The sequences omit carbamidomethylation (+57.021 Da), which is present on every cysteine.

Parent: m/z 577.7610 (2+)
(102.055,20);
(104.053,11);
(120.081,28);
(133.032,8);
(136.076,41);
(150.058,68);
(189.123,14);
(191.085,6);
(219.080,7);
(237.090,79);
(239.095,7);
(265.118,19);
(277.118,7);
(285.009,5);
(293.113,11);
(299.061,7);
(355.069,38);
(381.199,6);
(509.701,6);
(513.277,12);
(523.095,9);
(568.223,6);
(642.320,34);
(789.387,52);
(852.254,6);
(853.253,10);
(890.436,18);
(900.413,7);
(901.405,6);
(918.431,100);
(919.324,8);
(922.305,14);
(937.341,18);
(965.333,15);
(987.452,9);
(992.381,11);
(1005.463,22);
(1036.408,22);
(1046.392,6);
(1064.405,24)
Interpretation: QRIDEFESM, 0.99
Theoretical neutral mass: 1153.5074 Da
Error: +0.1 ppm
Explained intensity: 60%
Neutral mass: 1153.507 Da
Stretches of unproven order: Q1-D4
Fragment annotation:
  102.055 imm E
  104.053 imm M
  120.081 imm F
  150.058 y1
  219.080 y2-H2O
  237.090 y2
  277.118 int EF
  513.277 b4
  642.320 b5
  789.387 b6
  890.436 a7
  900.413 b7-H2O
  901.405 b7-NH3
  918.431 b7
  987.452 b8-H2O
  1005.463 b8

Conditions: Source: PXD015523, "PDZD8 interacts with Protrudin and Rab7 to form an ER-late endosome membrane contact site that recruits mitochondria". The sample was taken from Homo sapiens. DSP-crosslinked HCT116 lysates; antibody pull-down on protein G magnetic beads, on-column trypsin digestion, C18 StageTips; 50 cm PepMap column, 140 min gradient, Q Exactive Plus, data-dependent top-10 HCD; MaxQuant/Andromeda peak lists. Sample details: strain: HCT116; material: cells; treatment: DSP crosslinking; extract: immunoprecipitation, on-bead tryptic digest. The peptides result from digestion with trypsin. Which instrument? Q Exactive Plus. Processing: isotope clusters collapsed and converted to charge 1; other peaks left as measured.